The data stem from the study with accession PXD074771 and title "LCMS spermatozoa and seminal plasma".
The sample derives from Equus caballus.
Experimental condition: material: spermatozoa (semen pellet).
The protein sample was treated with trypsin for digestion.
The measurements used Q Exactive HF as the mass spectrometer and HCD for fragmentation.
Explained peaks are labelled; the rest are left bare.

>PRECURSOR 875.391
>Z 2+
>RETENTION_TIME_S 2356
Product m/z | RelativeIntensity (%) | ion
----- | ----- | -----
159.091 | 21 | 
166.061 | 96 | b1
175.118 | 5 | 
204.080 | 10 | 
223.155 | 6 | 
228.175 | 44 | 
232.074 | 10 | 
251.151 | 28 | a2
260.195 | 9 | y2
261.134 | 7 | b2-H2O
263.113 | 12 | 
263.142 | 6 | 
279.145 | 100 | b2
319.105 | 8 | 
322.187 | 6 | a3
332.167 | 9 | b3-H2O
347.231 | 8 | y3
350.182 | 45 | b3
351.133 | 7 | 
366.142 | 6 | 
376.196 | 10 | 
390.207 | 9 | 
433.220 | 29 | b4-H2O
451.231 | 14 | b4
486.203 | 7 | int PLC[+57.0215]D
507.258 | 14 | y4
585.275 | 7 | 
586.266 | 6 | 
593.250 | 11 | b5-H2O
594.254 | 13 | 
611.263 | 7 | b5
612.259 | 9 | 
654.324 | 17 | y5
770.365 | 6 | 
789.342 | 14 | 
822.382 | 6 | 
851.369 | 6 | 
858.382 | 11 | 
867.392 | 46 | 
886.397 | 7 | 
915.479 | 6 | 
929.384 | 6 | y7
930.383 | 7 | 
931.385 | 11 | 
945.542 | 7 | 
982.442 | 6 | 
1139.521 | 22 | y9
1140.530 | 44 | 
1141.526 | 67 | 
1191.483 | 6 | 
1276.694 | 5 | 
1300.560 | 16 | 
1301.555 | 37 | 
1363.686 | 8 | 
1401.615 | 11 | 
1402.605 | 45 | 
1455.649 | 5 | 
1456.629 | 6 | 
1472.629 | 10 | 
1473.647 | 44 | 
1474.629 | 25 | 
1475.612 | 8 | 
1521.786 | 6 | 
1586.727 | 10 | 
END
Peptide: [+27.9949]-HLATC[+57.0215]PLC[+57.0215]DFC[+57.0215]SLK 85% / something unlisted 15%
Elemental formula: C74H116N20O23S3
Monoisotopic mass: 1748.7684 Da
Protein match: Acrosin-binding protein (ACRBP, A0A9L0R2I4)